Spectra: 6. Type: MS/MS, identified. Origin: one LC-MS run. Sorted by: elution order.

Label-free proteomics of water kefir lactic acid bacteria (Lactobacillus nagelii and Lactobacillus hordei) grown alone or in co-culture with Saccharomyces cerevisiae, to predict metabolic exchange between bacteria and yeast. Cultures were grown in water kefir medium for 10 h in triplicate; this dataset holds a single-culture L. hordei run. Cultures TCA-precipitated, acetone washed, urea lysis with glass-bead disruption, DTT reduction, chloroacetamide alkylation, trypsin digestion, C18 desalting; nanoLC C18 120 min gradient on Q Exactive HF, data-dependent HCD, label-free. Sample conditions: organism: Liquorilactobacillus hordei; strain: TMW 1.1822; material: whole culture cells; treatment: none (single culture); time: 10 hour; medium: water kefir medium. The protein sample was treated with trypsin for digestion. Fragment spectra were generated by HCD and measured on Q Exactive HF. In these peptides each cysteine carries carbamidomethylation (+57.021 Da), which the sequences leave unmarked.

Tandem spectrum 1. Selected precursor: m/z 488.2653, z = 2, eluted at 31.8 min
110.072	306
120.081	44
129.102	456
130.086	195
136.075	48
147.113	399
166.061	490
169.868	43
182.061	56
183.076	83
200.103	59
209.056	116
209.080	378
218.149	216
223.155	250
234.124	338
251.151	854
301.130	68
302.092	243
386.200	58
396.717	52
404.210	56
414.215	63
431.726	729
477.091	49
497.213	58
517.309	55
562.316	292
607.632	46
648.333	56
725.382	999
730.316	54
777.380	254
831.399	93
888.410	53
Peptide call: IHYSGSLAK
Certainty: firm, 99%
Peak assignments: {"imm. H": 110.072, "y1-H2O": 129.102, "y1-NH3": 130.086, "imm. Y": 136.075, "y1": 147.113, "y2": 218.149, "a2": 223.155, "b2": 251.151, "int HY": 301.130, "b3": 414.215, "y8²⁺": 431.726, "y6": 562.316, "y7": 725.382}

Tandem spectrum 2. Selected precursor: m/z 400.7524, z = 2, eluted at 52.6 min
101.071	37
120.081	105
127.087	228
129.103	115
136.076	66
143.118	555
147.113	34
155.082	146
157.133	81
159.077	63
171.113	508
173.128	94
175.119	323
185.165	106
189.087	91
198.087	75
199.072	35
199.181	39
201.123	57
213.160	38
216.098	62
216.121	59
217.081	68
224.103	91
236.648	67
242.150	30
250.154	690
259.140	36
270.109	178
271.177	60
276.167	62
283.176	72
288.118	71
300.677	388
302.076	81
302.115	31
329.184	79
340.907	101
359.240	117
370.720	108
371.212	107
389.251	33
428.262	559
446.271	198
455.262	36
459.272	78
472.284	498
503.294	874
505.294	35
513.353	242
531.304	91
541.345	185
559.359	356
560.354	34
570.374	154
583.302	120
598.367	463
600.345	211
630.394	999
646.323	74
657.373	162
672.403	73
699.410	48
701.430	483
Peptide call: VAASLALR
Certainty: firm, 99%
Peak assignments: {"a2": 143.118, "b2": 171.113, "y1": 175.119, "b3": 242.150, "y2-NH3": 271.177, "b4": 329.184, "y3": 359.240, "y5-H2O": 541.345, "y5": 559.359, "y6": 630.394, "y7": 701.430}
Probable second peptide in the scan: RLSALGPGGLTR (3+), giving y2 276.167, y3 389.251, b4 428.262, y4 446.271, y5 503.294, b6 598.367, y6 600.345

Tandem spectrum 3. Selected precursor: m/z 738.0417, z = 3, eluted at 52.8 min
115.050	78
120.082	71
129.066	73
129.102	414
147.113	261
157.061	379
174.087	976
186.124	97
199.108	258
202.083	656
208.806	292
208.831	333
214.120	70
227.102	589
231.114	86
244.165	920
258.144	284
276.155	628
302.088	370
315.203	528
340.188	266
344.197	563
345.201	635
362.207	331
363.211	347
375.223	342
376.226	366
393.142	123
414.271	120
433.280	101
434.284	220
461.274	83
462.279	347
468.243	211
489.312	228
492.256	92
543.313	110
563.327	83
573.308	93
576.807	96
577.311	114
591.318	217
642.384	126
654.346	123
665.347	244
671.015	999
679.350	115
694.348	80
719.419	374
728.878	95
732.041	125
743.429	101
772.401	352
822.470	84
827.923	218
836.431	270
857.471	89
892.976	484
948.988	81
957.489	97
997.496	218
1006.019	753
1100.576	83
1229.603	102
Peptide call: NSPELQSVKENENTVEVAPK
Certainty: firm, 99%
Peak assignments: {"y1-H2O": 129.102, "y1": 147.113, "a2": 174.087, "int PE-CO": 199.108, "b2": 202.083, "int PE": 227.102, "y2": 244.165, "int KE": 258.144, "y3": 315.203, "int PEL": 340.188, "y7-H2O²⁺": 363.211, "y4": 414.271, "int PELQ": 468.243, "b9²⁺": 492.256, "y5": 543.313, "y6": 642.384, "int PELQSV": 654.346, "y18³⁺": 671.015, "y12²⁺": 679.350, "y13²⁺": 728.878, "precursor-H2O³⁺": 732.041, "y7": 743.429, "y14²⁺": 772.401, "y15-NH3²⁺": 827.923, "y15²⁺": 836.431, "y8": 857.471, "y16²⁺": 892.976, "y17-NH3²⁺": 948.988, "y17²⁺": 957.489, "y18-NH3²⁺": 997.496, "y18²⁺": 1006.019, "y11": 1229.603}

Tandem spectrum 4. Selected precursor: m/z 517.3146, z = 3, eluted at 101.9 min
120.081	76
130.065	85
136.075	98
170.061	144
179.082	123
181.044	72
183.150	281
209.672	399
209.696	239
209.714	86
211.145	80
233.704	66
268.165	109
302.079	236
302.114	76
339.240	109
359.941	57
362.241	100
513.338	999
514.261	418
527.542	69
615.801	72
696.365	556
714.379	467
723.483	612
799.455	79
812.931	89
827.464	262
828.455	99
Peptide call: RLDEISLPIPGLVK
Certainty: good, 90%
Peak assignments: {"int LP-CO": 183.150, "int LP": 211.145, "int IPG": 268.165, "y7²⁺": 362.241, "y5": 513.338, "b4": 514.261, "b6-H2O": 696.365, "b6": 714.379, "y7": 723.483, "b7": 827.464}

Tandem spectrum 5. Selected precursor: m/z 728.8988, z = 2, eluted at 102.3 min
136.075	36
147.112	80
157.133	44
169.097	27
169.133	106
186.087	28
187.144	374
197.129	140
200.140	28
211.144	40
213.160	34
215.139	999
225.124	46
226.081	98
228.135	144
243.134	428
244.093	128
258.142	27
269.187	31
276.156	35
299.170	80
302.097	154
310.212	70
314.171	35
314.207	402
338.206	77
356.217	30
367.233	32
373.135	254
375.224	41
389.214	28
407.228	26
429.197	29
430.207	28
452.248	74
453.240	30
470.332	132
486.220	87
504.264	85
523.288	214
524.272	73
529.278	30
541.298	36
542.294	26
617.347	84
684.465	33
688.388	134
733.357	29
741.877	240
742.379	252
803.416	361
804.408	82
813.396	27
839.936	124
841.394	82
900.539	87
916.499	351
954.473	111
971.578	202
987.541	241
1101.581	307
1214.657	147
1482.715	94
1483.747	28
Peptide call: ELLNALDALEVEK
Certainty: firm, 99%
Peak assignments: {"y1": 147.112, "int NA": 186.087, "int LN-CO": 200.140, "a2": 215.139, "b2-H2O": 225.124, "int LN": 228.135, "b2": 243.134, "y2-H2O": 258.142, "y2": 276.156, "int LNA": 299.170, "int ALE": 314.171, "b3-H2O": 338.206, "b3": 356.217, "y3": 375.224, "int DALE": 429.197, "b4-H2O": 452.248, "b4-NH3": 453.240, "y4": 504.264, "b5-H2O": 523.288, "b5-NH3": 524.272, "b5": 541.298, "y10-H2O²⁺": 542.294, "y5": 617.347, "y6": 688.388, "y7": 803.416, "y8": 916.499, "y9": 987.541, "y10": 1101.581, "y11": 1214.657}

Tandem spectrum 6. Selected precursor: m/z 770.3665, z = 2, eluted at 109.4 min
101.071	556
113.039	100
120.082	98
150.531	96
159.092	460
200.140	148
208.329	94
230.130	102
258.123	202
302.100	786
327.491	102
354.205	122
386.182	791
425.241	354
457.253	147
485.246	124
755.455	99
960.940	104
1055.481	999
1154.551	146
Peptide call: WAQVPDFTFWDK
Certainty: good, 90%
Peak assignments: {"imm. Q": 101.071, "imm. F": 120.082, "imm. W": 159.092, "a2": 230.130, "b2": 258.123, "b3": 386.182, "a4": 457.253, "b4": 485.246, "y8": 1055.481, "y9": 1154.551}